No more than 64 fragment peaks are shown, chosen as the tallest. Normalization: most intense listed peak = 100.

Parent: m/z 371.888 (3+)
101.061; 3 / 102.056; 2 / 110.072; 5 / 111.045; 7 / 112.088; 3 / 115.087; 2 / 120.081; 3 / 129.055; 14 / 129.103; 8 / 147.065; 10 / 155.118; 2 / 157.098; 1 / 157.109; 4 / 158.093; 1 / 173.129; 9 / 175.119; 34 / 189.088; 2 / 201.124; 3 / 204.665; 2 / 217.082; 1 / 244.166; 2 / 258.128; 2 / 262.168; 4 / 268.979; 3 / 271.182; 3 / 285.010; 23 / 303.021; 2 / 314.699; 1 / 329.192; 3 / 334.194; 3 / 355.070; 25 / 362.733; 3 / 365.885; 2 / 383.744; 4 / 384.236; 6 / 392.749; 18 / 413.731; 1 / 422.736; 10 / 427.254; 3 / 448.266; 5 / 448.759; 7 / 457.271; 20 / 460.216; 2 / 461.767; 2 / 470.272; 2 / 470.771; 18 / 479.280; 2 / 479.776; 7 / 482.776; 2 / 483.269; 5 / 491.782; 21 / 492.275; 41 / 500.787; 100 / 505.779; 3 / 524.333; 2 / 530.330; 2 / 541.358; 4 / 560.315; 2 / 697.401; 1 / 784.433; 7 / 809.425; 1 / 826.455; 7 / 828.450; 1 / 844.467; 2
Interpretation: unidentified
Neutral mass: 1112.642 Da

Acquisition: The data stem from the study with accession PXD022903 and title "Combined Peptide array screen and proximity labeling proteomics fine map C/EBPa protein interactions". The sample derives from Homo sapiens. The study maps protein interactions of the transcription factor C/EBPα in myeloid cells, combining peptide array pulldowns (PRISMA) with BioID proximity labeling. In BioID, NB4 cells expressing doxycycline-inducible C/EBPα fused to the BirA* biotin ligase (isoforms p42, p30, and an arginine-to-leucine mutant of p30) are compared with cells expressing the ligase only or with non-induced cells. Sample conditions: strain: NB4; material: cells; genotype: BirA* ligase only (control); extract: neutravidin pulldown of biotinylated proteins; method: BioID, label-free DDA, Q Exactive HF-X. enzyme=trypsin. Fragmentation technique: HCD.